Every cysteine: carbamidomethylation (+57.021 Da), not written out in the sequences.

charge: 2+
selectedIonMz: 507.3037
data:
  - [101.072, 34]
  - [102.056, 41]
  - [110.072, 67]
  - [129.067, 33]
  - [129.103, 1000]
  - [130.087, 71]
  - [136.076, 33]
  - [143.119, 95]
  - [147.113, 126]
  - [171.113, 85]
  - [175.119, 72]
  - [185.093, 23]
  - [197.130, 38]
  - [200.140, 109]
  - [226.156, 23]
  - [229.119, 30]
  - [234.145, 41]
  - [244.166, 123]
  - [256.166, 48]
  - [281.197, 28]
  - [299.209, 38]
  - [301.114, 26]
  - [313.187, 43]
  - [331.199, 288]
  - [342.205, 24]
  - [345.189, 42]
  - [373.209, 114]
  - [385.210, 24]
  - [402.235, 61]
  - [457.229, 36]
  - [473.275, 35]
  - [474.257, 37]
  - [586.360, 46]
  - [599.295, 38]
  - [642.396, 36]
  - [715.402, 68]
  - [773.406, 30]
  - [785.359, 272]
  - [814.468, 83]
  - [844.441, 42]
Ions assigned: immonium E (102.056); y1-H2O (129.103); y1-NH3 (130.087); y1 (147.113); b2 (200.140); y2 (234.145); int LAA (256.166); b3-H2O (281.197); b3 (299.209); y3-H2O (313.187); y3 (331.199); b7++ (342.205); y4-NH3 (385.210); y4 (402.235); y5 (473.275); y6 (586.360); y7 (715.402); y8 (814.468)
Hits: {"AKVELAAPSK": "99%"}
Modifications: none
Formula: C45H80N12O14
Mass error: +1.1 ppm
Share of listed intensity explained: 62%
Source protein: Nuclear segregation protein (NCU05304, Q7S8Z6)
Residues: 48-57
Precursor neutral mass: 1012.593 Da
Order not fixed by the main ion series: A1-K2

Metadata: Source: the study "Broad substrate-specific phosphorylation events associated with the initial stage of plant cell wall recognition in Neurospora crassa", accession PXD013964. The sample comes from Neurospora crassa. Experimental condition: strain: FGSC 2489; genotype: wild type; medium: Vogel's salts, pre-grown on 2% sucrose; treatment: D-xylose; dose: 2 mM; time: 2 minute. The peptides come from proteins digested with trypsin. Data were collected on Q Exactive.